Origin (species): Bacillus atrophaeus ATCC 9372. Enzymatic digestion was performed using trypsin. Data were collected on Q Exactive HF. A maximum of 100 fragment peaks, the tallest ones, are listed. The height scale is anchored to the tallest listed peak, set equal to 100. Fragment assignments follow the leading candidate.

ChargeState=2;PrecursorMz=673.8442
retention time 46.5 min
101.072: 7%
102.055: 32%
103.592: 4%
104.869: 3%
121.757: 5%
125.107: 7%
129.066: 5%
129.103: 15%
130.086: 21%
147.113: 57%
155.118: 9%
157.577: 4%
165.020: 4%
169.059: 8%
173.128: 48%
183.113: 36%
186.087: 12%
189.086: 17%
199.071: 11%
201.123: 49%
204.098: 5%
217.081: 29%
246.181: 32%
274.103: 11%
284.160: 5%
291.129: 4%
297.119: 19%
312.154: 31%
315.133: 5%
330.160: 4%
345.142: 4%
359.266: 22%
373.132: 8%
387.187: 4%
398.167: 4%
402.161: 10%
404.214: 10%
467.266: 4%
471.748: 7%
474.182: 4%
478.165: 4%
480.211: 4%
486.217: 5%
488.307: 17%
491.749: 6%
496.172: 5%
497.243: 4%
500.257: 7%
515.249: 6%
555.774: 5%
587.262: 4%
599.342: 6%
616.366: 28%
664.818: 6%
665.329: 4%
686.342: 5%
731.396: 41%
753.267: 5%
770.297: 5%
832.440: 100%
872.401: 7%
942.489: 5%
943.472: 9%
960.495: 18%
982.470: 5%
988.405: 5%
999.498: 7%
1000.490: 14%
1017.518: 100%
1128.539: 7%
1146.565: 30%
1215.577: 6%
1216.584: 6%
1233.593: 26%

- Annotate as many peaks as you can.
  * 101.072 = immonium Q
* 102.055 = immonium E
* 129.103 = y1-H2O+
* 130.086 = y1-NH3+
* 147.113 = y1+
* 173.128 = a2+
* 183.113 = b2-H2O+
* 186.087 = internal GQ
* 189.086 = internal SE-CO
* 199.071 = internal SE-H2O
* 201.123 = b2+
* 217.081 = internal SE
* 246.181 = y2+
* 274.103 = internal SEG
* 312.154 = b3-H2O+
* 345.142 = internal QTD
* 359.266 = y3+
* 373.132 = internal DQE
* 387.187 = b4+
* 402.161 = internal SEGQ
* 471.748 = y8-H2O++
* 474.182 = internal TDQE
* 486.217 = internal DQEL
* 488.307 = y4+
* 500.257 = y9-H2O++
* 515.249 = b5+
* 599.342 = y5-NH3+
* 616.366 = y5+
* 665.329 = precursor-NH3++
* 731.396 = y6+
* 832.440 = y7+
* 942.489 = y8-H2O+
* 943.472 = y8-NH3+
* 960.495 = y8+
* 1000.490 = y9-NH3+
* 1017.518 = y9+
* 1146.565 = y10+
* 1215.577 = y11-H2O+
* 1216.584 = y11-H2O+ 13C
* 1233.593 = y11+

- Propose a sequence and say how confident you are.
  - LSEGQTDQELVK	99%

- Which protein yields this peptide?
  Transcription-repair-coupling factor (mfd, A0ABN3ZH94), residues 274 to 285.

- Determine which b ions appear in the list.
  b2, b4 and b5.